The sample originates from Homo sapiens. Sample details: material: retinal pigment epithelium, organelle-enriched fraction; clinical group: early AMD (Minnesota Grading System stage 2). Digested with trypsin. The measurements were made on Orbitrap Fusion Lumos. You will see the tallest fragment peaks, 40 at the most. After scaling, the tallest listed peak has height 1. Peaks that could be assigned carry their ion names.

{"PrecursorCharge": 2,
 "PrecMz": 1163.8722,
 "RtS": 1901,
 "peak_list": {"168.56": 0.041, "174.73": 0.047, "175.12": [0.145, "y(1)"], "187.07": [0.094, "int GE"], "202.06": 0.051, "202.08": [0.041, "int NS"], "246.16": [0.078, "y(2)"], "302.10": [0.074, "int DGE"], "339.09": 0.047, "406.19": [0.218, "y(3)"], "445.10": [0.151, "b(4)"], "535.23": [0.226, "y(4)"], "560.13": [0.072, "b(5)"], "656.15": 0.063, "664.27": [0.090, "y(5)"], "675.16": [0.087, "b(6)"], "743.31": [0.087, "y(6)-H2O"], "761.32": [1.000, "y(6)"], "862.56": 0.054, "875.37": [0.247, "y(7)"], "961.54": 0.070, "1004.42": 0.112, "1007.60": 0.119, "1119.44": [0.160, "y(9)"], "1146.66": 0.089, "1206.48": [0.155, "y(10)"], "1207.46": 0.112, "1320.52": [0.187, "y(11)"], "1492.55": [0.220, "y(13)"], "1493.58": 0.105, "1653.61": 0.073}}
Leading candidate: C(+39.99)DGEDDC(+57.02)GDNSDENPEEC(+57.02)AR (moderate)
Precursor neutral mass: 2325.730 Da